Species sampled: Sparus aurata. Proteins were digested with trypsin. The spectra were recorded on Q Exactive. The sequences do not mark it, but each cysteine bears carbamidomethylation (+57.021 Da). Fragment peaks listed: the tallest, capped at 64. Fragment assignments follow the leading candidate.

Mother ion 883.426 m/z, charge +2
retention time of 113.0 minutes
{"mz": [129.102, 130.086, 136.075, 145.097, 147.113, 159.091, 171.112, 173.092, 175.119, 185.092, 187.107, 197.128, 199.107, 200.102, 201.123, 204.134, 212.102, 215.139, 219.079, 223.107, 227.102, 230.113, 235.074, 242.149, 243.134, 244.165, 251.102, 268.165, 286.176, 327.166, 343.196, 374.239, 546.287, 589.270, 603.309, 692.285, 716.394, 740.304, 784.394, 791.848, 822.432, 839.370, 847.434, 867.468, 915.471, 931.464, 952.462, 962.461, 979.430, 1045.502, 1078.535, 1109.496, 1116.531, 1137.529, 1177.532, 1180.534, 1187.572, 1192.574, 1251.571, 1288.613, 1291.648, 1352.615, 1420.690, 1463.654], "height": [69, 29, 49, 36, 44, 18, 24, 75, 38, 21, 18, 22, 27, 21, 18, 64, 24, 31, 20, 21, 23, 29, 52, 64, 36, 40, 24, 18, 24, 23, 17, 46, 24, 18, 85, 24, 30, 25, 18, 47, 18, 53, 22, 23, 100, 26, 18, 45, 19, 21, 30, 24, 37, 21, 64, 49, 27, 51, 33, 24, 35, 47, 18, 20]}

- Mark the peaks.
  147.113 (y1 +K), 204.134 (y2 +G), 374.239 (y4 +GI), 546.287 (y6 +GD), 603.309 (y7 +G), 716.394 (y8 +L), 847.434 (y9 +M), 962.461 (y10 +D), 1109.496 (y11 +M[+15.9949]), 1180.534 (y12 +A), 1251.571 (y13 +A), 1352.615 (y14 +T), 173.092 (b2 +TA), 286.176 (b3 +I), 129.102 (y1-H2O), 130.086 (y1-NH3), 187.107 (y2-NH3), 1045.502 (y11-CH4SO), 1116.531 (y12-CH4SO), 1187.572 (y13-CH4SO), 1288.613 (y14-CH4SO), 1463.654 (y15-NH3), 268.165 (b3-H2O), 145.097 (a2), 343.196 (IQT internal)

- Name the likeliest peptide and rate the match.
  TAIQTAAM[+15.9949]DMLGGDGIGK
Assignment confidence: almost certain
Probable co-eluting peptide: MGHGDEIVLADANFPTSSICACGPK (3+, m/z 883.07): 244.165 (y2), 692.285 (y6), 740.304 (b7), 839.370 (b8), 979.430 (y9), 1177.532 (y11)